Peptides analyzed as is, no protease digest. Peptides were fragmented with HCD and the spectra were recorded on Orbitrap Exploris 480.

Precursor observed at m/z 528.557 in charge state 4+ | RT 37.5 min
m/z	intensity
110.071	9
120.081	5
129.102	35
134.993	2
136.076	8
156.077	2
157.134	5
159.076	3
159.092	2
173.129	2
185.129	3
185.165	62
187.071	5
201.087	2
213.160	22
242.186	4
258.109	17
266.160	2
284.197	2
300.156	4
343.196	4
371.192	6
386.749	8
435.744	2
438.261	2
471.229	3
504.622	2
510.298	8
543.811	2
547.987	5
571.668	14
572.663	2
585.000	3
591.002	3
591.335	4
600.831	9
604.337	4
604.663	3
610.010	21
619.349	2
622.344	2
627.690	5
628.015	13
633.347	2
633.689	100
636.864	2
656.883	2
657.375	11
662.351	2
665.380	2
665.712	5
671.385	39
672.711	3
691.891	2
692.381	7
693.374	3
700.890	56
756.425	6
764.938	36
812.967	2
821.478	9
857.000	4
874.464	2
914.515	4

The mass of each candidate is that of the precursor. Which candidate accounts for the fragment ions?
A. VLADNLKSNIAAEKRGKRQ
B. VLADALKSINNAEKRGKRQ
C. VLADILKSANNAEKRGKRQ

B, which is VLADALKSINNAEKRGKRQ. How many b and y ions match? 9 for A, 17 for B and 11 for C.

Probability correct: 99%
Fragment annotation: internal LA-CO at 157.134; internal AD-CO at 159.076; internal LA at 185.129; a2 at 185.165; internal AD at 187.071; internal AE at 201.087; b2 at 213.160; internal LK at 242.186; internal ADA at 258.109; b3 at 284.197; internal LAD at 300.156; internal LADA at 371.192; y6^2 at 386.749; y13^3 at 510.298; y9^2 at 543.811; y14^3 at 547.987; y15^3 at 571.668; y10^2 at 600.831; y16^3 at 610.010; y17^3 at 633.689; y11^2 at 657.375; y18^3 at 671.385; y12-H2O^2 at 691.891; y12-NH3^2 at 692.381; y12^2 at 700.890; y13-NH3^2 at 756.425; y13^2 at 764.938; y14-NH3^2 at 812.967; y14^2 at 821.478; y15^2 at 857.000; y16^2 at 914.515